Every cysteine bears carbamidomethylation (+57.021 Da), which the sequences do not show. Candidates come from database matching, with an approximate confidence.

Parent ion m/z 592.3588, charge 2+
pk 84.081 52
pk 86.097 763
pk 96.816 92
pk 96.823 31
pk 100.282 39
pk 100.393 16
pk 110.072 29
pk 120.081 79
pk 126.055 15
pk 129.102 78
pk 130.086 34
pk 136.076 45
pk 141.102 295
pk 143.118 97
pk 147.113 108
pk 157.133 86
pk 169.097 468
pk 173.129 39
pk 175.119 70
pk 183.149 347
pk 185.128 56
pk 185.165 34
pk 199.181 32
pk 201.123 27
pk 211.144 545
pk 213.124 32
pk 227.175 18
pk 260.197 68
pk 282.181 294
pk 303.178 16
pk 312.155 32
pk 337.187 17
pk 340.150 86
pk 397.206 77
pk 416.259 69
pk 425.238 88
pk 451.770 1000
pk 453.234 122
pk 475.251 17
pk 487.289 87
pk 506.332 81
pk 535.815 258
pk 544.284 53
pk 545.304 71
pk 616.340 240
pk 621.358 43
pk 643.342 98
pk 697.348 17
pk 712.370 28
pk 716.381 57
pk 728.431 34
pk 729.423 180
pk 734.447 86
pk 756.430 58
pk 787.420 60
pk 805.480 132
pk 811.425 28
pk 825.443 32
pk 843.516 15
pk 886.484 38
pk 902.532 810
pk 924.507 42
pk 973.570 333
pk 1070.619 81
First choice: LPAPALDFVLK (0.99)
Modifications: none | Monoisotopic mass: 1182.7012 Da | Cleavages seen: 10 of 10 | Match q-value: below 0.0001
Annotation:
pk 84.081 52 immonium K-NH3
pk 86.097 763 immonium L/I
pk 96.816 92 ?
pk 96.823 31 ?
pk 100.282 39 ?
pk 100.393 16 ?
pk 110.072 29 ?
pk 120.081 79 immonium F
pk 126.055 15 ?
pk 129.102 78 y1-H2O
pk 130.086 34 y1-NH3
pk 136.076 45 ?
pk 141.102 295 PA-CO internal
pk 143.118 97 ?
pk 147.113 108 y1
pk 157.133 86 AL-CO internal
pk 169.097 468 PA internal
pk 173.129 39 ?
pk 175.119 70 ?
pk 183.149 347 a2
pk 185.128 56 AL internal
pk 185.165 34 ?
pk 199.181 32 ?
pk 201.123 27 ?
pk 211.144 545 b2
pk 213.124 32 ?
pk 227.175 18 ?
pk 260.197 68 y2
pk 282.181 294 b3
pk 303.178 16 ?
pk 312.155 32 ?
pk 337.187 17 PAPA internal
pk 340.150 86 ?
pk 397.206 77 PALD internal
pk 416.259 69 ?
pk 425.238 88 ?
pk 451.770 1000 y8++
pk 453.234 122 ?
pk 475.251 17 LDFV internal
pk 487.289 87 y9++
pk 506.332 81 y4
pk 535.815 258 y10++
pk 544.284 53 ?
pk 545.304 71 ?
pk 616.340 240 ?
pk 621.358 43 y5
pk 643.342 98 PALDFV internal
pk 697.348 17 ?
pk 712.370 28 ?
pk 716.381 57 ?
pk 728.431 34 ?
pk 729.423 180 ?
pk 734.447 86 y6
pk 756.430 58 ?
pk 787.420 60 ?
pk 805.480 132 y7
pk 811.425 28 ?
pk 825.443 32 b8
pk 843.516 15 ?
pk 886.484 38 ?
pk 902.532 810 y8
pk 924.507 42 ?
pk 973.570 333 y9
pk 1070.619 81 y10

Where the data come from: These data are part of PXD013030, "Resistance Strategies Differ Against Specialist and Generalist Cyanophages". Recorded for this sample: organism: Synechococcus; treatment: cyanophage infection. For digestion, trypsin was used. Spectra were acquired by HCD fragmentation; the instrument was Q Exactive.